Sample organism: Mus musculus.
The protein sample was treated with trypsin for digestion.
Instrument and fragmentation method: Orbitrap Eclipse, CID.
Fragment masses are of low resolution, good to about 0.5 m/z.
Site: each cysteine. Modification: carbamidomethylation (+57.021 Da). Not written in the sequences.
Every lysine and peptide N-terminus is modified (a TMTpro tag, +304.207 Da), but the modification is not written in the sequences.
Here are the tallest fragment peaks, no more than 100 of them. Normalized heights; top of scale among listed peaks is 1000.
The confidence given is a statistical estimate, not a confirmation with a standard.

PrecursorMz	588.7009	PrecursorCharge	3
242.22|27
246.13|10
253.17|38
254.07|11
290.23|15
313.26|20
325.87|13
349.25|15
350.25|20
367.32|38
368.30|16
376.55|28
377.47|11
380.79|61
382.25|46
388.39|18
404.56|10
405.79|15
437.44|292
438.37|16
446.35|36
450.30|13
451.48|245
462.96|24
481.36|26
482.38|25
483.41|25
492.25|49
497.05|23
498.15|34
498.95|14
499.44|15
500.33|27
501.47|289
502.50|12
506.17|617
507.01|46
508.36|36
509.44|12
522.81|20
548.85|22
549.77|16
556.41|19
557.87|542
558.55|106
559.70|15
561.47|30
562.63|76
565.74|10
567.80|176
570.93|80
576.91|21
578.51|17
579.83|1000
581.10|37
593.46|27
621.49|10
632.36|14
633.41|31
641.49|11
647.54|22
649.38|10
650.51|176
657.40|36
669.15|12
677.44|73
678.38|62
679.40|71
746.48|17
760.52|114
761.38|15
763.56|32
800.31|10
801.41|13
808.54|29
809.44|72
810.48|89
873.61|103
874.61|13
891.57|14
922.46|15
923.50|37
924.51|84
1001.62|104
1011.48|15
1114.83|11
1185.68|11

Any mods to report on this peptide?
No reportable modification.

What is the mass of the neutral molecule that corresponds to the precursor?
The neutral mass is 1763.081 Da, from (m/z − 1.00728) × 3.

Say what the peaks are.
557.87 b7^2; 437.44 b5^2; 501.47 b6^2 or b2-H2O; 451.48 y1; 650.51 y3; 760.52 b4; 1001.62 b6; 873.61 b5; 657.40 b9^2; 446.35 y5^2; 763.56 y4; 561.47 y2-H2O; 593.46 b8^2; 647.54 b3; 761.38 b4 M+1; 874.61 b5 M+1

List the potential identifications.
VDQLLQLAQK
Probability correct: 0.99

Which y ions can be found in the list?
y1, y3, y4 and y5.